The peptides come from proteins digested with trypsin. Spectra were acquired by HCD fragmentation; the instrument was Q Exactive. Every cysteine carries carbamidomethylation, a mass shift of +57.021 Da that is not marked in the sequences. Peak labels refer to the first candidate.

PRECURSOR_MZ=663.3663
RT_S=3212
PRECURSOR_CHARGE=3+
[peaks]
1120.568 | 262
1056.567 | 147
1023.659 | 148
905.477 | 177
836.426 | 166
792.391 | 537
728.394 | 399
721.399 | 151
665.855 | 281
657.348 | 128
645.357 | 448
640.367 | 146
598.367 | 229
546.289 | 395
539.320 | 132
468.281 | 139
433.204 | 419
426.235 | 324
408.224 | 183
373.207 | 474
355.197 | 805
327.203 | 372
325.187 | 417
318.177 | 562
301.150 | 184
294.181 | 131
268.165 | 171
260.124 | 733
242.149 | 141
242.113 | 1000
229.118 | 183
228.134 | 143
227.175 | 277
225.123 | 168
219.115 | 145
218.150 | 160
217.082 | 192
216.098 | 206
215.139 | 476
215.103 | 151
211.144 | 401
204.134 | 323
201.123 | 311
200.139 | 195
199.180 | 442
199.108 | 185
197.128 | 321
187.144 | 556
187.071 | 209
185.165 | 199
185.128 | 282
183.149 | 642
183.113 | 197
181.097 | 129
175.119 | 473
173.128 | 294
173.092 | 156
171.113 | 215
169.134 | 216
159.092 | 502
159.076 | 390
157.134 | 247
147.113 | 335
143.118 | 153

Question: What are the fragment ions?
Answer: y1 (147.113), y2 (204.134), y3 (318.177), y4 (433.204), y5 (546.289), y6 (645.357), y7 (792.391), y8 (905.477), y10 (1120.568), y12(2+) (665.855), b2 (159.076), b3 (260.124), b4 (373.207), y3-NH3 (301.150), y7-CH4SO (728.394), y10-CH4SO (1056.567), b3-H2O (242.113), b4-H2O (355.197), b5-H2O (468.281), b6-H2O (539.320), b7-H2O (640.367), int IA-CO (157.134), int TP-CO (171.113), int AT (173.092), int TP-H2O (181.097), int PL-CO (183.149), int IA (185.128), int TL-CO (187.144), int TL-H2O (197.128), int TP (199.108), int LI-CO (199.180), int LN-CO (200.139), int LD-CO (201.123), int PL (211.144), int TL (215.139), int NT (216.098), int LI (227.175), int LN (228.134), int LD (229.118), int PLN (325.187), int TPLN (426.235)

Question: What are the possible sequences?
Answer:
#1 SATLIATPLNTLM(ox)VLDNGK 99%

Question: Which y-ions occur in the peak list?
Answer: y1, y2, y3, y4, y5, y6, y7, y8, y10 and y12.

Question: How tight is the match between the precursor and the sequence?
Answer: Compared with the calculated m/z (663.3626), the error amounts to +5.6 ppm.

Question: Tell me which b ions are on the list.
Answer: b2, b3 and b4.